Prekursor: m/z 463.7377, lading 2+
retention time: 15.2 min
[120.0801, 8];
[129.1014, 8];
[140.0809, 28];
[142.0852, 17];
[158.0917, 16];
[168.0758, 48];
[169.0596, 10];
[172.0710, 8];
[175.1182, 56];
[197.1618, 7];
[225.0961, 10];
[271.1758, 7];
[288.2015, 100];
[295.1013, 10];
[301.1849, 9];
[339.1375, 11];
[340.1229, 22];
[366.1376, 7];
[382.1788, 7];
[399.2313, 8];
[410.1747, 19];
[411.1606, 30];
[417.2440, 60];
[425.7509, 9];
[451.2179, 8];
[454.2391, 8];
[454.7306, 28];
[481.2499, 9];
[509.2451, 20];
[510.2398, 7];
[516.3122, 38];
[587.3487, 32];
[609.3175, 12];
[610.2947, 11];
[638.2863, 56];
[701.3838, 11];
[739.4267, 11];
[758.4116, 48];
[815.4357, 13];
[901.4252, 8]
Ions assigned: y1 +R at 175.1182, y2 +I at 288.2015, y3 +E at 417.2440, y4 +V at 516.3122, y5 +A at 587.3487, y7 +GN at 758.4116, y8 +G at 815.4357, b2 +(pyro)-QG at 169.0596, b4 +GN at 340.1229, b5 +A at 411.1606, y1-NH3 at 158.0917, y2-NH3 at 271.1758, y3-H2O at 399.2313, precursor-H2O^2 at 454.7306, internal GN at 172.0710
Hits: {"(pyro)-QGGNAVEIR": 0.99}
Chemical formula: C38H63N13O14 | Error: -1.0 ppm | Backbone bonds with an ion: 7 of 8 | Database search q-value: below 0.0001 | Measured neutral mass: 925.461 Da

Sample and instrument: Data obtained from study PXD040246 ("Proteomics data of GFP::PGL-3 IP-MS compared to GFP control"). Organism(s): Caenorhabditis elegans. Conditions of this sample: material: embryos; treatment: heat stress (26 °C); extract: GFP-Trap immunoprecipitation. Digestion enzyme: trypsin. Run on Orbitrap Exploris 480, fragmented with HCD.